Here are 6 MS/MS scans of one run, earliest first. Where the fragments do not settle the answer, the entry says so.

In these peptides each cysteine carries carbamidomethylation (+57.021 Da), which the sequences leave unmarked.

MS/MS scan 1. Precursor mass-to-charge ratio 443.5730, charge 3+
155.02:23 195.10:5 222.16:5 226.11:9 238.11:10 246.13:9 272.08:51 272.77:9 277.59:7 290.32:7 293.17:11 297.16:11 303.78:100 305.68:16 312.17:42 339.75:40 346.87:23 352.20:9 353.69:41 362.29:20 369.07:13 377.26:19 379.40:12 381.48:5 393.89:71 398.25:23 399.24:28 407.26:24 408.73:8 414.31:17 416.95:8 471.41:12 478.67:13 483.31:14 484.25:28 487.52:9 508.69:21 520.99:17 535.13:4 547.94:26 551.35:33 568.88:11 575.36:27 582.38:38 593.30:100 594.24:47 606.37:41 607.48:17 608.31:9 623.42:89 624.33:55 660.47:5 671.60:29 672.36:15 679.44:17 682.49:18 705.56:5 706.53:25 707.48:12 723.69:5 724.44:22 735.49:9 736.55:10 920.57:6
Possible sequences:
#1 SRSFDLLTPHR (confidence 80%)
Fragment assignments: [(593.30, "b5"), (623.42, "y5"), (594.24, "b5 13C"), (312.17, "y2"), (353.69, "b6^2"), (706.53, "b6"), (369.07, "y6^2"), (707.48, "b6 13C"), (297.16, "b5^2"), (568.88, "b10-18^2"), (736.55, "y6"), (226.11, "b2-18"), (920.57, "b8")]

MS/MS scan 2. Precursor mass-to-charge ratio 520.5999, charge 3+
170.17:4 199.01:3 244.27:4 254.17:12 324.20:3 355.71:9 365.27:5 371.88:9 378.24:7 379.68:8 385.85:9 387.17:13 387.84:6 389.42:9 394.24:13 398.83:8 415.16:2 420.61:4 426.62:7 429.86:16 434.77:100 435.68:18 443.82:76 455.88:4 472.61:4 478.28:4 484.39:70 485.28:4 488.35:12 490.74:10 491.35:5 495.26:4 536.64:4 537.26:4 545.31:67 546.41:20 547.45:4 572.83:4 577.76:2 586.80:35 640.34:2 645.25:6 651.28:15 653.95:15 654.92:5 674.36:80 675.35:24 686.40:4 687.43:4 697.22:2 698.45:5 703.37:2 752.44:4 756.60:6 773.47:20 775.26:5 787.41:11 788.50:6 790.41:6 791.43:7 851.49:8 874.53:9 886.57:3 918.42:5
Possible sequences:
#1 SGNRDRTVQSPQSK (confidence 85%)
Fragment assignments: [(434.77, "y11^3 or b8-18^2"), (674.36, "y6"), (443.82, "b8^2"), (675.35, "y6 13C"), (773.47, "y7"), (651.28, "y11^2"), (387.17, "y7^2 or a4"), (394.24, "b7^2"), (787.41, "b7"), (874.53, "y8"), (788.50, "b7 13C"), (686.40, "b6"), (886.57, "b8"), (415.16, "b4")]

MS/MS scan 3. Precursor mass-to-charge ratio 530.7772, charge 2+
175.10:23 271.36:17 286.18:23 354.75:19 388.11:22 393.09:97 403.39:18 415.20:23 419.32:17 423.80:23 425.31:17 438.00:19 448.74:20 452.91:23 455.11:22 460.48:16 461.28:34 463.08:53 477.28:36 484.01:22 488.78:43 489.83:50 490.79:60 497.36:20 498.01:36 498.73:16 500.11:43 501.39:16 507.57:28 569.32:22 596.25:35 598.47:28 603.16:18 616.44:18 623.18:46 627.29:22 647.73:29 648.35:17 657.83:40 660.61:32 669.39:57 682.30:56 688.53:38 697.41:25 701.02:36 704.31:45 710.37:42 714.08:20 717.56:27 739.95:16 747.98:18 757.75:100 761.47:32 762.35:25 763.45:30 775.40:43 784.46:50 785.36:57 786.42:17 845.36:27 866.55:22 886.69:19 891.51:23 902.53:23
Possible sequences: unidentified

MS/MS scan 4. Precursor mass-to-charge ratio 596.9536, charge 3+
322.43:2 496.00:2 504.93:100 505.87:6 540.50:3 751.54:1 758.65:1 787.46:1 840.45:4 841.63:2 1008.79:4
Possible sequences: no peptide assigned

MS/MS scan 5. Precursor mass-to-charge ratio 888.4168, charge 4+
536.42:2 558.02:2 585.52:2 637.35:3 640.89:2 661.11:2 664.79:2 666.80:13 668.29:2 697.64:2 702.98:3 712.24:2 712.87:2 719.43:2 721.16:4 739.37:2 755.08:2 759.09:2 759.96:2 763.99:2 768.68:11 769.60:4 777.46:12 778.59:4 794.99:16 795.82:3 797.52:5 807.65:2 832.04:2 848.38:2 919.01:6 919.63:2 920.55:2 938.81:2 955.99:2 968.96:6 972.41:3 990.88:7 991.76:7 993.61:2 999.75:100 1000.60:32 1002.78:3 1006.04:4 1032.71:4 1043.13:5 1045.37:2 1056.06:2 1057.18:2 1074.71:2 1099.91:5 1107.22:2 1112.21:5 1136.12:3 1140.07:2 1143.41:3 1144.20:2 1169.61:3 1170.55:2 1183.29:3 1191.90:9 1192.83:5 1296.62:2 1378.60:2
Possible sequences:
#1 KIYMTCPDCPSSIPTDSSNHQVLEAATESLAK (confidence 90%)
Fragment assignments: [(999.75, "y19^2"), (794.99, "y23^3"), (666.80, "y19^3"), (777.46, "b13^2"), (768.68, "b13-18^2"), (1191.90, "y23^2"), (1099.91, "y21^2"), (797.52, "b6"), (1032.71, "y10"), (1169.61, "b9"), (1143.41, "y22^2"), (637.35, "b5"), (1056.06, "y20^2"), (1170.55, "b9 13C")]

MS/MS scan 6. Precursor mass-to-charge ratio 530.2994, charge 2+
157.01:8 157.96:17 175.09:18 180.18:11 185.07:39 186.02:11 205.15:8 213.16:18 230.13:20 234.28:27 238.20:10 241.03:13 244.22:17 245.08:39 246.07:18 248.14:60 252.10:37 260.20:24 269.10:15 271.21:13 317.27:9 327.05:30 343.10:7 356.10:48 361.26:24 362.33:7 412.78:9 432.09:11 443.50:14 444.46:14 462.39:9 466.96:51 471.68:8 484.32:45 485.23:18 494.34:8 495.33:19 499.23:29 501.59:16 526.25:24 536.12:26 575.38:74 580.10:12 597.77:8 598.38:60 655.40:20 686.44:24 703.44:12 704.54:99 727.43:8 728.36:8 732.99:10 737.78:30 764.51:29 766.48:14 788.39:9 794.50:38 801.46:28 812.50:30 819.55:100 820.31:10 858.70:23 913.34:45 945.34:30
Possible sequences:
#1 ILEEIESVK (confidence 75%)
Fragment assignments: [(704.54, "y6"), (575.38, "y5"), (598.38, "b5"), (356.10, "b3"), (913.34, "b8"), (686.44, "y6-18"), (462.39, "y4"), (727.43, "b6")]

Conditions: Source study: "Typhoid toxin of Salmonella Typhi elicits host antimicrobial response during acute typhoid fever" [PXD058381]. This sample is of Homo sapiens origin. Plasma proteomics of human participants challenged with wild-type toxigenic or toxin-negative Salmonella Typhi, compared with uninfected baseline samples. The study asks which host proteins are released in response to typhoid toxin during bacteraemia. Sample conditions: material: blood plasma, immunodepleted of 14 abundant proteins. Digested with trypsin. Instrument = LTQ Orbitrap Elite; fragmentation = CID. MS2 resolution: low (0.5 m/z tolerance).